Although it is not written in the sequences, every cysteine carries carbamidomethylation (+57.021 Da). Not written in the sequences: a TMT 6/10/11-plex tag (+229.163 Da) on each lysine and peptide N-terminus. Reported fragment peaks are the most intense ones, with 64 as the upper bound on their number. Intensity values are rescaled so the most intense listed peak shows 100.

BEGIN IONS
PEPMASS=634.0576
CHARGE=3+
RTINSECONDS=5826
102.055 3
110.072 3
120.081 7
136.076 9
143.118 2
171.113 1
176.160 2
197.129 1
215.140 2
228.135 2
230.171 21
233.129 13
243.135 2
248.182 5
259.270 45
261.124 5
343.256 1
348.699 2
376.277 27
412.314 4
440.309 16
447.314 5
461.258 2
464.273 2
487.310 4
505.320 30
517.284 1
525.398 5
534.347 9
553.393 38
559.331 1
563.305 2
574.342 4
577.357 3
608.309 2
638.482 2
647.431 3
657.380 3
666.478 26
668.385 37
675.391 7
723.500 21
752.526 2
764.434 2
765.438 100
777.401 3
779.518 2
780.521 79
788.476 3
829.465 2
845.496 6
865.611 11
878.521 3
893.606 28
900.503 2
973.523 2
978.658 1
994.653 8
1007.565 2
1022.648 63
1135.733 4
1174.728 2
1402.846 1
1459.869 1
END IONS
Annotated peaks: 376.277 [y1]; 505.320 [y2]; 668.385 [y3]; 765.438 [y4]; 878.521 [y5]; 1007.565 [y6]; 440.309 [b2]; 553.393 [b3]; 666.478 [b4]; 723.500 [b5]; 780.521 [b6]; 893.606 [b7]; 1022.648 [b8]; 1135.733 [b9]; 487.310 [y2-H2O]; 412.314 [a2]; 525.398 [a3]; 638.482 [a4]; 752.526 [a6]; 865.611 [a7]; 994.653 [a8]; 143.118 [int. IG-CO]; 171.113 [int. IG]; 215.140 [int. IE-CO]; 228.135 [int. IGG]; 233.129 [int. PY-CO]; 243.135 [int. IE]; 261.124 [int. PY]; 102.055 [E immonium]; 136.076 [Y immonium]; 230.171 [tag ion]
First choice: PLIIGGIEIPYEK 99%
Formula: C85[13C]8H152N16[15N]2O23; Backbone bonds with an ion: 11 of 12; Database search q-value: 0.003; From protein: 2-C-methyl-D-erythritol 2,4-cyclodiphosphate synthase (ispF, Q06756); Protein positions: 18-30; Order not fixed by the main ion series: P1-L2

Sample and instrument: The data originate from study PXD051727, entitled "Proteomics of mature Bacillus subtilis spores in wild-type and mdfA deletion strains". The sample was sourced from Bacillus subtilis PY79. Conditions of this sample: strain: PY79; material: mature spores; extract: high pH reversed-phase peptide fraction; fraction: 6. The digest was prepared with trypsin. The instrument in this experiment was Orbitrap Fusion.